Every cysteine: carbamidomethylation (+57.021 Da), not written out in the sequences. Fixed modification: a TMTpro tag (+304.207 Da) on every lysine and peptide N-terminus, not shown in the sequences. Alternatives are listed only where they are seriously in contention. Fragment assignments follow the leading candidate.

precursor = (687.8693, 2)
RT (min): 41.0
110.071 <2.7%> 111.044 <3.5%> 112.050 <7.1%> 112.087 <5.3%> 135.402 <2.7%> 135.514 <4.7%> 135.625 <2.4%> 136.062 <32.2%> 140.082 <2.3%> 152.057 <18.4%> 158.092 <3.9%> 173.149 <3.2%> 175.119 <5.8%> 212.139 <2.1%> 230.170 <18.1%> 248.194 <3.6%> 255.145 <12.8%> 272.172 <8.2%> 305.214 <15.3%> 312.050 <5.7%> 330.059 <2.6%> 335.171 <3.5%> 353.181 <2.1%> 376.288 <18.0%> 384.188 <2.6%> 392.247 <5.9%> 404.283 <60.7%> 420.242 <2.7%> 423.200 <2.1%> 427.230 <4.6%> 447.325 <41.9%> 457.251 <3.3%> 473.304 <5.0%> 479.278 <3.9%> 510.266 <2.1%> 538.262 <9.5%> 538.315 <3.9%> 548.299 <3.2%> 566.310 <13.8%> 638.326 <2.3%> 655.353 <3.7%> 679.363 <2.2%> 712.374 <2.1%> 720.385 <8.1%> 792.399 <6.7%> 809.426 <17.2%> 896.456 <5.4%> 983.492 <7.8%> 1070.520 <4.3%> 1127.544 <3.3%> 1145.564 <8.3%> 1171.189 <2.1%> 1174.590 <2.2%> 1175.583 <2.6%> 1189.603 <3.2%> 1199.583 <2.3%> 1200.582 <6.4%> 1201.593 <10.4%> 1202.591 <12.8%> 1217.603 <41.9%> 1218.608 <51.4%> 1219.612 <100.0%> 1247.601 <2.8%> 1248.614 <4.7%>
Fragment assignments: 112.087: immonium R-NH3 | 158.092: y1-NH3 | 175.119: y1 | 255.145: y2-NH3 | 272.172: y2 | 305.214: tag ion | 392.247: b1 | 457.251: y4 | 479.278: b2 | 538.315: a3 | 548.299: b3-H2O | 566.310: b3 | 638.326: y6-NH3 | 655.353: y6 | 712.374: y7 | 720.385: b5 | 792.399: y8-NH3 | 809.426: y8 | 896.456: y9 | 983.492: y10
Peptide call: SSSPGPTGQPR
Assignment confidence: 99%
Alternative assignments: none
Chemical formula: C51[13C]7H96N16[15N]2O20 | Precursor error: +1.2 ppm | Share of listed intensity explained: 21% | Bond coverage: 8 of 10 | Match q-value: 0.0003 | Protein: Solute carrier family 25 member 3 (SLC25A3, Q00325) | Protein positions: 31-41 | Precursor neutral mass: 1373.724 Da | Residues the ladder does not order: P6-T7, G8-Q9

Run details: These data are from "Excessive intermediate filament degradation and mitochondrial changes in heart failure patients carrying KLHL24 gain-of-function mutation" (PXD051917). Source species: Homo sapiens. Digest: trypsin. Note that the data were acquired on Orbitrap Exploris 480 with HCD fragmentation.